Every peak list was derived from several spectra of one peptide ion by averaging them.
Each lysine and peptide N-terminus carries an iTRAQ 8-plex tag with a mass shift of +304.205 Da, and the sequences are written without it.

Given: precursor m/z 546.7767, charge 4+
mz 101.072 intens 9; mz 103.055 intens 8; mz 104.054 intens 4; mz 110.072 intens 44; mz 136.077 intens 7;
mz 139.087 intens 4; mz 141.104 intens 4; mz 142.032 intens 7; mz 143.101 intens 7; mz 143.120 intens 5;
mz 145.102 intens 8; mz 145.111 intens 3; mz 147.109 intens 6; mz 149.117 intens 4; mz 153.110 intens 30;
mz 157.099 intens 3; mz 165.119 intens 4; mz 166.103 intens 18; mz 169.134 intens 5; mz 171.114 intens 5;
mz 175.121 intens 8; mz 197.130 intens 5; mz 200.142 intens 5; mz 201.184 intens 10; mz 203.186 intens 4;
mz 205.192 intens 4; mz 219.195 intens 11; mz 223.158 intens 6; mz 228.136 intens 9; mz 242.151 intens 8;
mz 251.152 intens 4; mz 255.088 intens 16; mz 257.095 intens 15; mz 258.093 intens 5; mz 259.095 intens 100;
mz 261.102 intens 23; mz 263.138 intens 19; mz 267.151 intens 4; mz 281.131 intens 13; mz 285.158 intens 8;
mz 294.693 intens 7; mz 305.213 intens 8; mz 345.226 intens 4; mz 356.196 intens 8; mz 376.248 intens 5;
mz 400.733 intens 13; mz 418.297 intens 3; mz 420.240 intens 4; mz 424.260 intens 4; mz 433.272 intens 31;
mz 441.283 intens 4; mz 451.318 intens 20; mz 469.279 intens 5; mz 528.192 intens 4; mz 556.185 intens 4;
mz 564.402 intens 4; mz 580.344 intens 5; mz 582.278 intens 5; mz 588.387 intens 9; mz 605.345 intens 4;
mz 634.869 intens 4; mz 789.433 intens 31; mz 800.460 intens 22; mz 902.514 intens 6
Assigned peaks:
175.121 y1
345.226 y3
605.345 y5
789.433 y7
902.514 y8
433.272 b1
580.344 b2
101.072 imm Q
104.054 imm M
110.072 imm H
136.077 imm Y
305.213 tag ion
Match: QFFDDGMHLPSPYGIR (prob. 0.90)
Modified residues: only the fixed ones | Share of listed intensity explained: 24% | Bond coverage: 7 of 15 | From protein: Aerobic glycerol-3-phosphate dehydrogenase (glpD, P13035) | Taxon: Escherichia coli | Residues whose order the peaks leave open: F3-H8, P10-S11, P12-Y13, G14-I15

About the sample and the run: Sampled organism(s): Escherichia coli. Fragmentation mode: HCD.